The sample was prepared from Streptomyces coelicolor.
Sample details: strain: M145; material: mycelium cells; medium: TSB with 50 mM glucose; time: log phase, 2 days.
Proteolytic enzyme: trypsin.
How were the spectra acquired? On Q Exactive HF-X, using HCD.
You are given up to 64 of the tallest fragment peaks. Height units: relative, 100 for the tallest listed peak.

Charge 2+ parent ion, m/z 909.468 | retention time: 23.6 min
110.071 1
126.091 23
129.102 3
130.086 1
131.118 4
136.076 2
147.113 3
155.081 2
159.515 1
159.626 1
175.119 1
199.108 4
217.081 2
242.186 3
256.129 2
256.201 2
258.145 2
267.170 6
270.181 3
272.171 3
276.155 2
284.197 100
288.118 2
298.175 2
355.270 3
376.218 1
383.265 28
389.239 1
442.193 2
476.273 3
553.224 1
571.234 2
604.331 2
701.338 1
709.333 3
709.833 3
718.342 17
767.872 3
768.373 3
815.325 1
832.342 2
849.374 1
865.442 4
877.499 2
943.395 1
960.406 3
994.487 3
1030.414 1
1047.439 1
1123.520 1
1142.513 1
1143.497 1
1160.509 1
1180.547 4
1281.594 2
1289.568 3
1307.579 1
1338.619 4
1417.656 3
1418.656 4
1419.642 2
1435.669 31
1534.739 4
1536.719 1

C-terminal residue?
Lysine, written K.

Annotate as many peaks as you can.
y1 +K	147.113
y2 +E	276.155
y3 +L	389.239
y4 +S	476.273
y5 +Q	604.331
y7 +FN	865.442
y8 +E	994.487
y9 +E	1123.520
y10 +G	1180.547
y11 +T	1281.594
y12 +G	1338.619
y13 +P	1435.669
y13^2	718.342
y14 +V	1534.739
y14^2	767.872
b2 +IK[Acetyl]	284.197
b3 +V	383.265
y1-H2O	129.102
y1-NH3	130.086
y2-H2O	258.145
y13-H2O	1417.656
y13-H2O^2	709.333
b2-NH3	267.170
a2	256.201
a3	355.270
int PG	155.081
int K[Acetyl]V-CO	242.186
int PGT	256.129
int K[Acetyl]V	270.181
int TGE	288.118
int PGTGE	442.193
int PGTGEE	571.234
imm. K(ac)-NH3	126.091
y13-H2O^2 13C	709.833
y14^2 13C	768.373
y13-H2O 13C	1418.656

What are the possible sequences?
IK[Acetyl]VPGTGEEFNQSLEK, very strong, 99%